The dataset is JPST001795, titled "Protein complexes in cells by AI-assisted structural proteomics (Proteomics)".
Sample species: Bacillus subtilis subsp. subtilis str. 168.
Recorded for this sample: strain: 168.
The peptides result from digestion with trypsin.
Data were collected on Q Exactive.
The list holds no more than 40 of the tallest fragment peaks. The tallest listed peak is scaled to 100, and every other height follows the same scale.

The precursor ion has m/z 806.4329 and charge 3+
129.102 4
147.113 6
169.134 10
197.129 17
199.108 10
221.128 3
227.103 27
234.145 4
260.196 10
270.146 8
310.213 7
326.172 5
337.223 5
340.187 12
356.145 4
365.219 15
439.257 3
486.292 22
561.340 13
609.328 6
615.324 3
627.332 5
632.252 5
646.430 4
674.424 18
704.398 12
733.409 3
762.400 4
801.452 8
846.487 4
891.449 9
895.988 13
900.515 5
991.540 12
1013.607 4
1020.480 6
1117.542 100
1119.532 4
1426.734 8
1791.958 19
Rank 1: SSLPELPPGLPVIPEEFEPELK
Estimated confidence: strong, 90%
Modified residues: none | Theoretical neutral mass: 2416.2777 Da | Explained intensity: 78% | From protein: Ribosomal RNA small subunit methyltransferase H (rsmH, Q07876) | Protein's organism: Bacillus subtilis | Measured neutral mass: 2416.277 Da
Peak annotations: 1117.542 [y9], 227.103 [internal-PE], 486.292 [y4], 197.129 [internal-PV], 365.219 [internal-LPPG], 895.988 [y16^2+], 561.340 [internal-PPGLPV], 340.187 [internal-LPE], 991.540 [b10], 169.134 [internal-PV-CO], 260.196 [y2], 199.108 [internal-PE-CO], 891.449 [y7], 270.146 [b3-H2O], 1426.734 [y12], 310.213 [internal-LPV], 1020.480 [y8], 147.113 [y1], 609.328 [b6-H2O], 632.252 [internal-PEEFE], 627.332 [b6], 356.145 [internal-PEE], 762.400 [y6], 129.102 [y1-H2O], 615.324 [y5], 439.257 [internal-VIPE]